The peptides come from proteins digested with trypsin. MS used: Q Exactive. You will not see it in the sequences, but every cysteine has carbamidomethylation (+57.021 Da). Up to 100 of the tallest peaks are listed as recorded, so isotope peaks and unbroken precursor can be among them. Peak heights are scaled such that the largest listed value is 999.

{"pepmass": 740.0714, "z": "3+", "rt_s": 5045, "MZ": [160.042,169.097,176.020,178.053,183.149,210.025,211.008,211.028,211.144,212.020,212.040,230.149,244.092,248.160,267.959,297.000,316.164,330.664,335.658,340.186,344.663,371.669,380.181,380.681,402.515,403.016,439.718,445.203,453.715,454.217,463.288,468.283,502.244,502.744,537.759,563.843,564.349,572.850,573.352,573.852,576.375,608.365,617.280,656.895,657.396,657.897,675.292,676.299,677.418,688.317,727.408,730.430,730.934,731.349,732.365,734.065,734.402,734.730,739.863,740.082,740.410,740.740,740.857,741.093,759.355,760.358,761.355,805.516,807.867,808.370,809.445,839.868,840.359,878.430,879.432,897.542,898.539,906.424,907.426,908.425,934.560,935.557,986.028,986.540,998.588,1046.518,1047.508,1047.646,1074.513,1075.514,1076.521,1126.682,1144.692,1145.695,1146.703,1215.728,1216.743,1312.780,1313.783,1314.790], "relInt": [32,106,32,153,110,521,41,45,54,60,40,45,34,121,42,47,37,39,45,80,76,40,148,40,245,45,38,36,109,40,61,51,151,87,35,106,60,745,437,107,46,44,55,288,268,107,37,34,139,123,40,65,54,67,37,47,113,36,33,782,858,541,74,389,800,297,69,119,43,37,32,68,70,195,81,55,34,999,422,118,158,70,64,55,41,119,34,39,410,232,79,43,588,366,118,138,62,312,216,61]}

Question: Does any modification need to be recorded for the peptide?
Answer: Modifications to report: none.

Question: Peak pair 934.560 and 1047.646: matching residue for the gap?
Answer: Observed 113.086, residue mass 113.084, matched to leucine or isoleucine (L/I).

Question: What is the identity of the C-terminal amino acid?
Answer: Residue: lysine (K).

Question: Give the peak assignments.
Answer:
- 248.160: y_2
- 463.288: y_4
- 576.375: y_5
- 677.418: y_6
- 805.516: y_7
- 934.560: y_8
- 1047.646: y_9
- 1144.692: y_10
- 572.850: y_10²⁺
- 1215.728: y_11
- 608.365: y_11²⁺
- 1312.780: y_12
- 656.895: y_12²⁺
- 730.430: y_13²⁺
- 617.280: b_5
- 688.317: b_6
- 344.663: b_6²⁺
- 759.355: b_7
- 380.181: b_7²⁺
- 906.424: b_8
- 453.715: b_8²⁺
- 502.244: b_9²⁺
- 1074.513: b_10
- 537.759: b_10²⁺
- 986.028: b_18²⁺
- 230.149: y_2-H2O
- 1126.682: y_10-H2O
- 563.843: y_10-H2O²⁺
- 335.658: b_6-H2O²⁺
- 371.669: b_7-NH3²⁺
- 445.203: b_8-NH3²⁺
- 878.430: a_8
- 1046.518: a_10
- 734.065: precursor-H2O³⁺
- 734.402: precursor-NH3³⁺
- 169.097: internal-PA
- 183.149: internal-PI-CO
- 211.144: internal-PI
- 316.164: internal-AFP
- 340.186: internal-PIE
- 468.283: internal-PIEK
- 380.681: b_7²⁺+i
- 454.217: b_8²⁺+i
- 502.744: b_9²⁺+i
- 564.349: y_10-H2O²⁺+i
- 573.352: y_10²⁺+i
- 573.852: y_10²⁺+2i
- 657.396: y_12²⁺+i
- 657.897: y_12²⁺+2i
- 730.934: y_13²⁺+i
- 734.730: precursor-NH3³⁺+i
- 760.358: b_7+i
- 761.355: b_7+2i
- 879.432: a_8+i
- 907.426: b_8+i
- 908.425: b_8+2i
- 935.557: y_8+i
- 1075.514: b_10+i
- 1076.521: b_10+2i
- 1145.695: y_10+i
- 1146.703: y_10+2i
- 1313.783: y_12+i
- 1314.790: y_12+2i

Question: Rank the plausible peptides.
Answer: CRVNSAAFPAPIEKTISKTK (almost certain)

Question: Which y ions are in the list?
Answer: y2, y4, y5, y6, y7, y8, y9, y10, y11, y12 and y13.

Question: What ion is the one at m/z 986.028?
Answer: The peak at m/z 986.028 is b_18²⁺: the first 18 residues (CRVNSAAFPAPIEKTISK), charge 2+.

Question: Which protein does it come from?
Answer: Ig gamma-1 chain C region, membrane-bound form (Ighg1, P01869, Mus musculus), residues 198 to 217; it is shared, with other genes numbering 4.

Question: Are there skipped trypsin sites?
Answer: n = 3; after R2, K14 and K18.